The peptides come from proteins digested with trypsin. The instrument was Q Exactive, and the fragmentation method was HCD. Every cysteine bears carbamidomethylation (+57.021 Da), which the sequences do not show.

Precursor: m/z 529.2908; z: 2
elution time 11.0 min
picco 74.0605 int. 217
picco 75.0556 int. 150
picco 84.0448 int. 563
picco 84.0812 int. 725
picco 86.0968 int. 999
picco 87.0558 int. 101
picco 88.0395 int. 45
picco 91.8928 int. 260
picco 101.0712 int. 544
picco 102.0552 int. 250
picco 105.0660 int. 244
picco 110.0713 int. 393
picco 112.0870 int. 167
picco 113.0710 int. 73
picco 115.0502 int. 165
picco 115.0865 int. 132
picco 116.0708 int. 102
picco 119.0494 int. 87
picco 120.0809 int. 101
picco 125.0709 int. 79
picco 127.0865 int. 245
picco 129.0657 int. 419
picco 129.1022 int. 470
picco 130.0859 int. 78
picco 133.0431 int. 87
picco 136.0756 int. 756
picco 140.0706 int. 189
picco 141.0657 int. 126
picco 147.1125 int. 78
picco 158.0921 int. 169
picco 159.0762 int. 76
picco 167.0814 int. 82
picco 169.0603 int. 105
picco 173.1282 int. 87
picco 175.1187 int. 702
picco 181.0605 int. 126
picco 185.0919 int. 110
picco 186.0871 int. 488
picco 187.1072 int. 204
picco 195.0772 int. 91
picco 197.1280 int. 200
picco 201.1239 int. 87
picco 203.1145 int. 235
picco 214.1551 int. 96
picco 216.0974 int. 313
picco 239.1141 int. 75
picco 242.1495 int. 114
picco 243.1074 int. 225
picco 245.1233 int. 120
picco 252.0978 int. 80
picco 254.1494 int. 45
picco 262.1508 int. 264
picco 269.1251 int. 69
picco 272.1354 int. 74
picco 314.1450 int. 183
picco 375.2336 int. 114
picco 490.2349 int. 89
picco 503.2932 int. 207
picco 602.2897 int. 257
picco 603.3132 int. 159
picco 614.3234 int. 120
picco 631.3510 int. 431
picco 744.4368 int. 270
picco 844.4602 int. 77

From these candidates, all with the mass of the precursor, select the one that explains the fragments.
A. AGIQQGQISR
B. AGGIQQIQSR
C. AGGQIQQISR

C
The b and y ion matches total 6 for A, 6 for B and 9 for C.

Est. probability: 99%
Peak assignments:
86.0968 immonium L/I
175.1187 y1
84.0448 immonium Q-NH3
101.0712 a2
186.0871 b3
631.3510 y5
129.0657 b2
744.4368 y6
262.1508 y2
243.1074 internal GGQ
503.2932 y4
314.1450 b4
158.0921 a3
112.0870 immonium R-NH3
245.1233 y2-NH3
614.3234 y5-NH3
375.2336 y3